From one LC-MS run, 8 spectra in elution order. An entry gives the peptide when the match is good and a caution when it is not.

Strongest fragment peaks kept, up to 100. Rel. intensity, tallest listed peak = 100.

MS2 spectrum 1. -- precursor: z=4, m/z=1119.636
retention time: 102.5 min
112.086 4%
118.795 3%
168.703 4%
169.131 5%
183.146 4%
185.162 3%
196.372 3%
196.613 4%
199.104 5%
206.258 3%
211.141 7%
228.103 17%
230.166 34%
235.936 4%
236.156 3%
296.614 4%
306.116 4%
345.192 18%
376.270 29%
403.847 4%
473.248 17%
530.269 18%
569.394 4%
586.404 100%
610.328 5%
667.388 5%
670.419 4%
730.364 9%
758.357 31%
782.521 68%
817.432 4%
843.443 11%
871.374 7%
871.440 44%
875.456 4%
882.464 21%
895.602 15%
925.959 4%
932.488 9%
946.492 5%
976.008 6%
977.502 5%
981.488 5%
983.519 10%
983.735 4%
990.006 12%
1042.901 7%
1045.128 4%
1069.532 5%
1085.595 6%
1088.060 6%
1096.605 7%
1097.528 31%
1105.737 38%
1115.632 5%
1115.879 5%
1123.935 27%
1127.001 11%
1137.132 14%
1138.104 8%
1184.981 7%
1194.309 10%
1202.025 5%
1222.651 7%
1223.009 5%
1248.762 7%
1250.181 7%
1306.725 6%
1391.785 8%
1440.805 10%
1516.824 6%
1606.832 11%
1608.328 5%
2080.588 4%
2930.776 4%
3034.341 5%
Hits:
  (+229.16)-DQGPMLPEPPK(+229.16)N(+0.98)QSPVVLGPIK(+229.16)NQDPIIPVPLK(+229.16) at M+2 (highly likely)
Explained intensity: 62%
Protein's organism: Mus musculus
Ions assigned: internal LP-CO at 183.15 | internal LP at 211.14 | cleaved tag at 230.17 | b1 at 345.19 | y1 at 376.27 | b2 at 473.25 | b3 at 530.27 | y3 at 586.40 | internal PPK(+229.16)N(+0.98) at 667.39 | a5 at 730.36 | b5 at 758.36 | y5 at 782.52 | a6 at 843.44 | b6 at 871.44 | b12(2+) at 882.46 | y6 at 895.60 | b13(2+) at 946.49 | b14-NH3(2+) at 981.49 | b14(2+) at 990.01 | a8 at 1069.53 | b16(2+) at 1088.06 | b8 at 1097.53 | y8 at 1105.74 | b19(2+) at 1222.65

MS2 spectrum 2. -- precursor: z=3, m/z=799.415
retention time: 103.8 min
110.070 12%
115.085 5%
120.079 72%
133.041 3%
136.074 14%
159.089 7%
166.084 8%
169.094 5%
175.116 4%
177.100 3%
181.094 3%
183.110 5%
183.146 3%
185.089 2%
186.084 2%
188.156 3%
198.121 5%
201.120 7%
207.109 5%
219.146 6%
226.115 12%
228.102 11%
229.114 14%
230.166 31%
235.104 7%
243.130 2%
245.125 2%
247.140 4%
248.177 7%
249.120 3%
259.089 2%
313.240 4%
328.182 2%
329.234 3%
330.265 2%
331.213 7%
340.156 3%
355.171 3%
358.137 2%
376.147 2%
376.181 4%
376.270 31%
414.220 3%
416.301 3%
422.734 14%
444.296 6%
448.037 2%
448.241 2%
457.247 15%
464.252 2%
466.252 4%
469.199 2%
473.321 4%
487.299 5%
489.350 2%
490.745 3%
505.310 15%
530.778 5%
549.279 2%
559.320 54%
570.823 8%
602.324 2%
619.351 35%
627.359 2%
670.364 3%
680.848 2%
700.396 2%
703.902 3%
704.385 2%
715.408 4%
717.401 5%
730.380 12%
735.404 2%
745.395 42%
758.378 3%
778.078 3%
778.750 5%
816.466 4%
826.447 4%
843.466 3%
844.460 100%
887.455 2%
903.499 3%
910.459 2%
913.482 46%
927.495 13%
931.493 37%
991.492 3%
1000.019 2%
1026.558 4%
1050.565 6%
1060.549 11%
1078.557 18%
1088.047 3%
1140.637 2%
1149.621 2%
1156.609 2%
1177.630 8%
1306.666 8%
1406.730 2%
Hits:
  (+229.16)-TIDWVSFVEVM(+15.99)PQNQ(+0.98)K(+229.16) (almost certain)
Explained intensity: 76%
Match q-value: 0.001
Protein's organism: Mus musculus
Ions assigned: immonium F at 120.08 | immonium W at 159.09 | internal PQ-CO at 198.12 | internal ID-CO at 201.12 | internal SF-CO at 207.11 | internal FV-CO at 219.15 | internal PQ at 226.12 | internal ID at 229.11 | cleaved tag at 230.17 | internal SF at 235.10 | internal FV at 247.14 | internal VEV at 328.18 | b1 at 331.21 | internal PQN at 340.16 | internal EVM(+15.99)-H2O at 358.14 | internal EVM(+15.99) at 376.15 | internal FVE at 376.18 | y1 at 376.27 | y5-NH3(2+) at 414.22 | a2 at 416.30 | y5(2+) at 422.73 | b2 at 444.30 | internal PQNQ(+0.98) at 469.20 | y2-H2O at 487.30 | y2 at 505.31 | b3 at 559.32 | y3-NH3 at 602.32 | y3 at 619.35 | a4 at 717.40 | y4-NH3 at 730.38 | b4 at 745.40 | precursor-CH4SO(3+) at 778.08 | b5-H2O at 826.45 | y5 at 844.46 | a6 at 903.50 | y13-H2O(2+) at 910.46 | b6-H2O at 913.48 | y6-CH4SO at 927.50 | b6 at 931.49 | y6 at 991.49 | y7-CH4SO at 1026.56 | a7 at 1050.57 | b7-H2O at 1060.55 | b7 at 1078.56 | b8 at 1177.63 | b9 at 1306.67

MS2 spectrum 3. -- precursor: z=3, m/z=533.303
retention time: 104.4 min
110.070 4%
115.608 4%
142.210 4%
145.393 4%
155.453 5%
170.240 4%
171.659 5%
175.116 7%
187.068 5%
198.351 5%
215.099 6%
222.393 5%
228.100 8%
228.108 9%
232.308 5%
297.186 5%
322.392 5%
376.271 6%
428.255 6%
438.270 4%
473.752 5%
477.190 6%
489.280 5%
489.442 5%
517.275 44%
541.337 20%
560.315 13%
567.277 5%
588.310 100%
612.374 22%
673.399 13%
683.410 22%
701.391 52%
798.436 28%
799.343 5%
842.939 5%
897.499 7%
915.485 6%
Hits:
  (+229.16)-TGEAIVDAALS(-18.01)ALR (highly likely)
Explained intensity: 76%
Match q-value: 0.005
Protein's organism: Mus musculus
Ions assigned: y1 at 175.12 | internal GE at 187.07 | internal VD at 215.10 | y4 at 428.26 | a3 at 489.28 | b3 at 517.28 | y5 at 541.34 | a4 at 560.32 | b4 at 588.31 | y6 at 612.37 | a5 at 673.40 | y7 at 683.41 | b5 at 701.39 | y8 at 798.44 | y9 at 897.50 | b7 at 915.49

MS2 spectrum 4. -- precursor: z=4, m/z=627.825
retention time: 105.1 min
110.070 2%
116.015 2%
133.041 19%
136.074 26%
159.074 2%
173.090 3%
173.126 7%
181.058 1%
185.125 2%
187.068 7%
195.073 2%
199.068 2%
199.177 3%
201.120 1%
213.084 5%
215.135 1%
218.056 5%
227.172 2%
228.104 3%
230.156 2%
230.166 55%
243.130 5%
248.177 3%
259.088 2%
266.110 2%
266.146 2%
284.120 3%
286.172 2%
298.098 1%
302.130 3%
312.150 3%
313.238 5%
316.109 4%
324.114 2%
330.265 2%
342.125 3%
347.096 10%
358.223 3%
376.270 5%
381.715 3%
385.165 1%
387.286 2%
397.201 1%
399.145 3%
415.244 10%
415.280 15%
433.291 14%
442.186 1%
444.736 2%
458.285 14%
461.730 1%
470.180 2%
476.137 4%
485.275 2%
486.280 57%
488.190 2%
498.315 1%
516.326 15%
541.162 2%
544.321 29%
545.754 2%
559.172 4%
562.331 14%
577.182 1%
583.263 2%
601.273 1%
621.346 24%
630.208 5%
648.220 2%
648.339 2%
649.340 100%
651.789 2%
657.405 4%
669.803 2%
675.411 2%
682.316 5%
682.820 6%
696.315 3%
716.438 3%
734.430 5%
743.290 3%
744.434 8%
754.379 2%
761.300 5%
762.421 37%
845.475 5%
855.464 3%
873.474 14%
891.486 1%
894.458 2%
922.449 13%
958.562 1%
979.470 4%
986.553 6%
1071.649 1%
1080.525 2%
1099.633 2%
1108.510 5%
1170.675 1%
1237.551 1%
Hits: no peptide assigned

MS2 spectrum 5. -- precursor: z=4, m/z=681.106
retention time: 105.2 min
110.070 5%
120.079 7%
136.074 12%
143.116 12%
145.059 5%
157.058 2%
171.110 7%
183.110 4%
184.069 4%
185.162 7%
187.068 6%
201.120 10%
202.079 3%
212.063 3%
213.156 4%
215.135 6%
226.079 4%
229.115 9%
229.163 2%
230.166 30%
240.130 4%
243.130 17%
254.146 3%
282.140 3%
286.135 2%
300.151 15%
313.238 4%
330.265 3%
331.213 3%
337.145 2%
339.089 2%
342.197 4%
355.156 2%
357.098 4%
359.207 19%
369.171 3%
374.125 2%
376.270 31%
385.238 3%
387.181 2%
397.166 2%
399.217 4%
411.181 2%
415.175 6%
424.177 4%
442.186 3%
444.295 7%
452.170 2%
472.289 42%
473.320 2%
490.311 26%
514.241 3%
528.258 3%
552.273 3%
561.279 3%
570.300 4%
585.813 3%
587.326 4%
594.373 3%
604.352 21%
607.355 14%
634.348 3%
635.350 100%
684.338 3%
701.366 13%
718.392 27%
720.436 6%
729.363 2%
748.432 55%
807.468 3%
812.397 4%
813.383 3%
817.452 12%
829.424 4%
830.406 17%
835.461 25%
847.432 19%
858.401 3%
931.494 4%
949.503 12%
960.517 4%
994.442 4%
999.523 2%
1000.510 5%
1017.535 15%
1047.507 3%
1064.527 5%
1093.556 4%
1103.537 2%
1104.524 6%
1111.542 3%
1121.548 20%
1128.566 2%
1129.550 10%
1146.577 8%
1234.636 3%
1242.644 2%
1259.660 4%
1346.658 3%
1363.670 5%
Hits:
  (+229.16)-ELYLSNN(+0.98)GIEVIEGLENNNK(+229.16) (almost certain)
Explained intensity: 85%
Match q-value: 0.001
Protein's organism: Mus musculus
Ions assigned: immonium Y at 136.07 | internal GI-CO at 143.12 | internal GI at 171.11 | internal LS-H2O at 183.11 | internal SN-H2O at 184.07 | internal VI-CO at 185.16 | internal EG at 187.07 | internal LS at 201.12 | internal SN at 202.08 | internal VI at 213.16 | internal IE-CO at 215.14 | internal EV at 229.12 | cleaved tag at 230.17 | internal IE at 243.13 | internal GIE-H2O at 282.14 | internal N(+0.98)GI at 286.14 | internal GIE at 300.15 | a1 at 331.21 | internal IEV at 342.20 | b1 at 359.21 | internal SNN(+0.98)G at 374.13 | y1 at 376.27 | internal GIEV at 399.22 | internal N(+0.98)GIE at 415.18 | a2 at 444.30 | b2 at 472.29 | y2 at 490.31 | y3-NH3 at 587.33 | y3 at 604.35 | a3 at 607.36 | b3 at 635.35 | y4-NH3 at 701.37 | y4 at 718.39 | a4 at 720.44 | b4 at 748.43 | a5 at 807.47 | b5-H2O at 817.45 | y5-H2O at 829.42 | y5-NH3 at 830.41 | b5 at 835.46 | y5 at 847.43 | b6-H2O at 931.49 | b6 at 949.50 | y6 at 960.52 | y7-H2O at 999.52 | y7-NH3 at 1000.51 | y7 at 1017.54 | b7-NH3 at 1047.51 | b7 at 1064.53 | a8 at 1093.56 | b8-H2O at 1103.54 | b8-NH3 at 1104.52 | b8 at 1121.55 | y8-H2O at 1128.57 | y8-NH3 at 1129.55 | y8 at 1146.58 | b9 at 1234.64 | y9 at 1259.66 | b10 at 1363.67

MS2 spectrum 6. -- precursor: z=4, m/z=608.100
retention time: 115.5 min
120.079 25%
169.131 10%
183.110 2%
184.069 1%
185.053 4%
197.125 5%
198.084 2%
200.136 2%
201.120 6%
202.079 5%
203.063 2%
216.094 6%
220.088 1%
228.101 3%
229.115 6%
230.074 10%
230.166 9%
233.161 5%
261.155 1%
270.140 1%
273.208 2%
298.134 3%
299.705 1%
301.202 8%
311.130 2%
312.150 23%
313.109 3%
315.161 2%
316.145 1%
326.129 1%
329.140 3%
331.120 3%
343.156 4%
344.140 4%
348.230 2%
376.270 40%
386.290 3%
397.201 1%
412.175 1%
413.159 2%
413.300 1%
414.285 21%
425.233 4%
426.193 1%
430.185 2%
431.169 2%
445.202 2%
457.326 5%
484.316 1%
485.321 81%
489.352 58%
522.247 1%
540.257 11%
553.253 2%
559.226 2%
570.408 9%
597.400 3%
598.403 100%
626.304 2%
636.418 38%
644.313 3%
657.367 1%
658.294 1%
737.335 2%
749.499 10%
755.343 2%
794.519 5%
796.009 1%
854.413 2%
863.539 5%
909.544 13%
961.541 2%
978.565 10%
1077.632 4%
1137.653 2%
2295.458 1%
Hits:
  (+229.16)-AIAIPVDLDSQVN(+0.98)NLFLK(+229.16) (highly likely)
Explained intensity: 92%
Protein's organism: Mus musculus
Ions assigned: immonium F at 120.08 | internal PV-CO at 169.13 | internal DS-H2O at 185.05 | internal PV at 197.13 | internal SQ-H2O at 198.08 | internal DL-CO at 201.12 | internal N(+0.98)N-CO at 202.08 | internal DS at 203.06 | internal SQ at 216.09 | internal DL at 229.12 | internal N(+0.98)N at 230.07 | cleaved tag at 230.17 | internal LF-CO at 233.16 | internal LF at 261.16 | a1 at 273.21 | internal LDS-H2O at 298.13 | b1 at 301.20 | internal PVD at 312.15 | internal DSQ-H2O at 313.11 | internal SQV at 315.16 | internal LDS at 316.15 | internal VN(+0.98)N at 329.14 | internal DSQ at 331.12 | internal QVN(+0.98) at 343.16 | internal DLD at 344.14 | y1 at 376.27 | a2 at 386.29 | b2 at 414.29 | internal IPVD at 425.23 | internal DSQV at 430.19 | internal DLDS at 431.17 | a3 at 457.33 | b3 at 485.32 | y2 at 489.35 | internal PVDLD at 540.26 | a4 at 570.41 | b4 at 598.40 | y3 at 636.42 | y4 at 749.50 | b6 at 794.52 | y5 at 863.54 | b7 at 909.54 | y6-NH3 at 961.54 | y6 at 978.57 | y7 at 1077.63 | b9 at 1137.65

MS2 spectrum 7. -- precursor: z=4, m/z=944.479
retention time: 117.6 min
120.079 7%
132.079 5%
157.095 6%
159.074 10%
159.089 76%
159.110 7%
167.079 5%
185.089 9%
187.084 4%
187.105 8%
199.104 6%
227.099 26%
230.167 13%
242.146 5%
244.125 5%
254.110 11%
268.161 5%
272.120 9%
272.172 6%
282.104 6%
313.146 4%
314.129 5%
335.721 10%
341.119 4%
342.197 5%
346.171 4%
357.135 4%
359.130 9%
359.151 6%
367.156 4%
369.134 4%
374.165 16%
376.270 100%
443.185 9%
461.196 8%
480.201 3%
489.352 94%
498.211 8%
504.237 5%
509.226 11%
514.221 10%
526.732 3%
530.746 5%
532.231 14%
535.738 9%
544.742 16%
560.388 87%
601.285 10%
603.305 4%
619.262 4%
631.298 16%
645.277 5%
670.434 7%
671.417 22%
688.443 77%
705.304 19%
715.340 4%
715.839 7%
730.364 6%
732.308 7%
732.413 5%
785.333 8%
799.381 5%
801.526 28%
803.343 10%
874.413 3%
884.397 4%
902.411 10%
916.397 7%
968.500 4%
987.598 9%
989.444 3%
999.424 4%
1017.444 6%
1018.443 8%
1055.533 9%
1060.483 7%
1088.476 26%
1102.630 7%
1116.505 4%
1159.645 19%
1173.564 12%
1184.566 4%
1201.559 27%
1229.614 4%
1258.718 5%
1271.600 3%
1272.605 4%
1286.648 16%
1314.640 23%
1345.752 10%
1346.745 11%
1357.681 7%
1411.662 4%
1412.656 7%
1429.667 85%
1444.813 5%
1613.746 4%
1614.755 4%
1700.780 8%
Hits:
  TGSESSRPNTALLDPSSPEFSAVVSVGDWLQAIK(+229.16) (almost certain)
Explained intensity: 86%
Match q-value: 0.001
Ions assigned: immonium F at 120.08 | internal VG at 157.10 | b2 at 159.07 | immonium W at 159.09 | internal VS-CO at 159.11 | internal PS-H2O at 167.08 | internal PS at 185.09 | internal VS at 187.11 | internal PE-CO at 199.10 | internal PE at 227.10 | cleaved tag at 230.17 | internal LQ at 242.15 | internal SVG at 244.13 | internal PSS-H2O at 254.11 | internal PSS at 272.12 | internal PNT at 313.15 | internal SPE at 314.13 | internal LLD at 342.20 | b4-H2O at 357.14 | internal GDW at 359.13 | internal SVGD at 359.15 | internal PEF at 374.17 | y1 at 376.27 | internal SPEF at 461.20 | y2 at 489.35 | internal PSSPE at 498.21 | b10(2+) at 509.23 | internal PEFSA at 532.23 | b11-H2O(2+) at 535.74 | b11(2+) at 544.74 | y3 at 560.39 | b12(2+) at 601.29 | internal PEFSAV at 631.30 | internal PSSPEF at 645.28 | y4-H2O at 670.43 | y4-NH3 at 671.42 | y4 at 688.44 | b7 at 705.30 | b14(2+) at 715.34 | b8-NH3 at 785.33 | y5 at 801.53 | b9 at 916.40 | y6 at 987.60 | a10 at 989.44 | b10-H2O at 999.42 | b10 at 1017.44 | b10 isotope at 1018.44 | a11 at 1060.48 | b11 at 1088.48 | y7 at 1102.63 | b22(2+) at 1116.51 | y8 at 1159.65 | a12 at 1173.56 | b12 at 1201.56 | y9 at 1258.72 | a13 at 1286.65 | b13 at 1314.64 | y10 at 1345.75 | y10 isotope at 1346.75 | b14-H2O at 1411.66 | b14-H2O isotope at 1412.66 | b14 at 1429.67 | y11 at 1444.81 | b16 at 1613.75 | b16 isotope at 1614.76 | b17 at 1700.78

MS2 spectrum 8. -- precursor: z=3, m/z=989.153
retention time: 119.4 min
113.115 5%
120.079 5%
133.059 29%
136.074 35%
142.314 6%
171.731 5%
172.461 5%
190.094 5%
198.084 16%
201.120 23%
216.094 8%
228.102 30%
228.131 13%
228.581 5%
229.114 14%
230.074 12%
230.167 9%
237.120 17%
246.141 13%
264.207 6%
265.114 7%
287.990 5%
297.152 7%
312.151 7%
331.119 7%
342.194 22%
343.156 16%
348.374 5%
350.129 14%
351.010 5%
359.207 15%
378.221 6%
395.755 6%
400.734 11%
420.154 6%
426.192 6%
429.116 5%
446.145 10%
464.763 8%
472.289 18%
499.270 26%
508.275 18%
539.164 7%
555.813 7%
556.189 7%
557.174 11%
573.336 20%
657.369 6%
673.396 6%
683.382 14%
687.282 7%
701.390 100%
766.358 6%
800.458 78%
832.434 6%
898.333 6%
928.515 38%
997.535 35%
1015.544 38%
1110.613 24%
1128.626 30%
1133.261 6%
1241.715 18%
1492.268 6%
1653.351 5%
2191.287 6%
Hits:
  (+229.16)-EITQVQSLIQDTNDINDITYADLN (highly likely)
Explained intensity: 69%
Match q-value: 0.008
Protein's organism: Mus musculus
Ions assigned: y1 at 133.06 | immonium Y at 136.07 | internal QS-H2O at 198.08 | internal SL at 201.12 | internal QS at 216.09 | y2-H2O at 228.13 | y2-NH3 at 229.11 | internal ND at 230.07 | cleaved tag at 230.17 | internal TY-CO at 237.12 | y2 at 246.14 | internal TY at 265.11 | internal DTN at 331.12 | y3-H2O at 343.16 | internal YAD at 350.13 | b1 at 359.21 | internal DTND at 446.15 | b2 at 472.29 | b3 at 573.34 | a4 at 673.40 | b4-H2O at 683.38 | b4 at 701.39 | b5 at 800.46 | b6 at 928.52 | b7-H2O at 997.54 | b7 at 1015.54 | b8-H2O at 1110.61 | b8 at 1128.63 | b9 at 1241.72

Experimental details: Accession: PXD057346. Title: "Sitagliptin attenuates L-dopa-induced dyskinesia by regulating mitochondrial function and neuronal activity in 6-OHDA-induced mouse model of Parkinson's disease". Species: Mus musculus. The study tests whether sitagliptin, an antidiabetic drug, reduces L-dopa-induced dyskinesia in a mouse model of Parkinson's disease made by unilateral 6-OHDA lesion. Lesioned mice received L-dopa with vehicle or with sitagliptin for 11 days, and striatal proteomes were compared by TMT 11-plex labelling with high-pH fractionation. Sample details: run type: fraction series; material: striatum; mixed conditions: vehicle + L-dopa and sitagliptin + L-dopa; fraction: fraction 11. Proteolysis: trypsin. The instrument was Orbitrap Exploris 240, and the fragmentation method was HCD.